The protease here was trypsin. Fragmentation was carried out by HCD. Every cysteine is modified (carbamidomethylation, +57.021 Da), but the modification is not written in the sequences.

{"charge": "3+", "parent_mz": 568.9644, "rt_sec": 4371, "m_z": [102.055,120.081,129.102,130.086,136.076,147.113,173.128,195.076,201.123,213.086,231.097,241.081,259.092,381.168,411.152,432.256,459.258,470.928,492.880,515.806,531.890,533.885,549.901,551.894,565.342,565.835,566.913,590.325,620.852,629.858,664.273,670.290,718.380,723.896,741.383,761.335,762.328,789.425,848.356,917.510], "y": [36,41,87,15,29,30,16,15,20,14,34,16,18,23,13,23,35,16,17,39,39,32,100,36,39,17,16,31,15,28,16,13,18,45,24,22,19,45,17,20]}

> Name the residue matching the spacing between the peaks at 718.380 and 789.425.
Delta = 71.045; match: alanine (A) (residue mass 71.037).

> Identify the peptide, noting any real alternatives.
EESTEVLKAQSAGTVR 99%

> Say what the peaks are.
ion	m/z
a1	102.055
a2	231.097
b2-H2O	241.081
b2	259.092
y4	432.256
y9^2+	459.258
y10^2+	515.806
y11^2+	565.342
y6	590.325
y12-H2O^2+	620.852
y12^2+	629.858
y7	718.380
y14^2+	723.896
y8	789.425
y9	917.510

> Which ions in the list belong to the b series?
b2.